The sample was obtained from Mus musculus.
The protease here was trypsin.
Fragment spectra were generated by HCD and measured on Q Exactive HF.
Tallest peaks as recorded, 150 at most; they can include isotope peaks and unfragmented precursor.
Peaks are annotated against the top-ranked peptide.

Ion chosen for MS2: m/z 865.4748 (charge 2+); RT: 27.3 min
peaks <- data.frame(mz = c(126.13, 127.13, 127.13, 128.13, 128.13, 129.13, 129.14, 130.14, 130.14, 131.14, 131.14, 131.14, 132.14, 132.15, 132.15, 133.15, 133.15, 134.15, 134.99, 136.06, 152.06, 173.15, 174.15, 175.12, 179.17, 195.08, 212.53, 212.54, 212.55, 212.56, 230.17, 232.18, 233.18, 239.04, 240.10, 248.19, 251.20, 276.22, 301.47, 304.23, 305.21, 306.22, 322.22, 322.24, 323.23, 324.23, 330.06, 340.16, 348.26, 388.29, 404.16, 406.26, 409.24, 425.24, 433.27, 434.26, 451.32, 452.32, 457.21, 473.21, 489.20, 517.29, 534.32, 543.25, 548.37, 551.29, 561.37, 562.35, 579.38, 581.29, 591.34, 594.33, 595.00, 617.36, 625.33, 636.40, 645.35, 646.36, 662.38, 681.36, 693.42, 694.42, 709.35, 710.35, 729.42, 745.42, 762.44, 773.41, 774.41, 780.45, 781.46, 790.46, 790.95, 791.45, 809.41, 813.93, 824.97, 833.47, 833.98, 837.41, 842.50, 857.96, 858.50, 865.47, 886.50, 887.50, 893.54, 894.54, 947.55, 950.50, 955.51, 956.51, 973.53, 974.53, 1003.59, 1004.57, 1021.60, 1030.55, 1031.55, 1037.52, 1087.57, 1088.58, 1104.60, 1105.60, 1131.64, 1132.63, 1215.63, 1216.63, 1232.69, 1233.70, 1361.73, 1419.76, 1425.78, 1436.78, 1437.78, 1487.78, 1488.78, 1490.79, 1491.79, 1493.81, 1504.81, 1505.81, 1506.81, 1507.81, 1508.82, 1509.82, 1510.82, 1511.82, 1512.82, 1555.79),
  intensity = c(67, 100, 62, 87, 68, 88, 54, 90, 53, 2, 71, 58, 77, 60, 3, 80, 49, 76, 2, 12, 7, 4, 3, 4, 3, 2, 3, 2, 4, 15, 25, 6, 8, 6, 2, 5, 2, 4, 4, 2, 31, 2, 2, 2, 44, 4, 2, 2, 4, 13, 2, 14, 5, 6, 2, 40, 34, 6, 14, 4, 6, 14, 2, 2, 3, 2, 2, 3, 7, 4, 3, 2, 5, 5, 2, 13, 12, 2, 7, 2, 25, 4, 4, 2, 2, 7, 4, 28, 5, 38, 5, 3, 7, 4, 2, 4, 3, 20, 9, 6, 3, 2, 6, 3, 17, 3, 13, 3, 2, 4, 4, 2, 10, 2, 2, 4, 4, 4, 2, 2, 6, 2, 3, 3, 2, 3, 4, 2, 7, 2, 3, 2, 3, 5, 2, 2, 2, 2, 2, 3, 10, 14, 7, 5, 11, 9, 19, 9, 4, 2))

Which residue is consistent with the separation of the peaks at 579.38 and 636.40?
The gap is 57.02, which matches glycine (G), residue mass 57.02.

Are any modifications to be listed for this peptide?
Yep: a TMTpro tag on the N-terminus, oxidation on M2 and a TMTpro tag on K10.

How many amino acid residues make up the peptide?
10 residues.

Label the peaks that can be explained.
[(451.32, "y1"), (579.38, "y2"), (636.40, "y3"), (693.42, "y4"), (780.45, "y5"), (893.54, "y6"), (1021.60, "y7"), (434.26, "b1"), (581.29, "b2"), (709.35, "b3"), (837.41, "b4"), (950.50, "b5"), (1037.52, "b6"), (561.37, "y2-H2O"), (562.35, "y2-NH3"), (762.44, "y5-H2O"), (1003.59, "y7-H2O"), (1004.57, "y7-NH3"), (1131.64, "y8-H2O"), (1132.63, "y8-NH3"), (1232.69, "y9-CH4SO"), (517.29, "b2-CH4SO"), (645.35, "b3-CH4SO"), (773.41, "b4-CH4SO"), (886.50, "b5-CH4SO"), (973.53, "b6-CH4SO"), (1030.55, "b7-CH4SO"), (1087.57, "b8-CH4SO"), (1215.63, "b9-CH4SO"), (406.26, "a1"), (681.36, "a3"), (809.41, "a4"), (833.47, "precursor-CH4SO++"), (865.47, "precursor++"), (404.16, "M(ox)QQ internal"), (305.21, "whole tag"), (126.13, "reporter ion"), (127.13, "reporter ion"), (127.13, "reporter ion"), (128.13, "reporter ion"), (128.13, "reporter ion"), (129.13, "reporter ion"), (129.14, "reporter ion"), (130.14, "reporter ion"), (130.14, "reporter ion"), (131.14, "reporter ion"), (131.14, "reporter ion"), (131.14, "reporter ion"), (132.14, "reporter ion"), (132.15, "reporter ion"), (132.15, "reporter ion"), (133.15, "reporter ion"), (133.15, "reporter ion"), (134.15, "reporter ion"), (306.22, "whole tag 13C"), (452.32, "y1 13C"), (646.36, "b3-CH4SO 13C"), (694.42, "y4 13C"), (710.35, "b3 13C"), (774.41, "b4-CH4SO 13C"), (781.46, "y5 13C"), (833.98, "precursor-CH4SO++ 13C"), (887.50, "b5-CH4SO 13C"), (894.54, "y6 13C"), (974.53, "b6-CH4SO 13C"), (1031.55, "b7-CH4SO 13C"), (1088.58, "b8-CH4SO 13C"), (1216.63, "b9-CH4SO 13C"), (1233.70, "y9-CH4SO 13C")]

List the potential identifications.
(tmtpro)-EM(ox)QQLSGGQK(tmtpro), probability 99%

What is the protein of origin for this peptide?
Structural maintenance of chromosomes protein 3 (Smc3, Q9CW03), residues 1111 to 1120.

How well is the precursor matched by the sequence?
That is an error of +1.4 ppm, since the calculated m/z is 865.4736.

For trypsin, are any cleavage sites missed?
No missed cleavages.

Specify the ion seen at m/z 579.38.
The identity of the m/z 579.38 peak is y2: the last 2 residues (QK), charge 1+.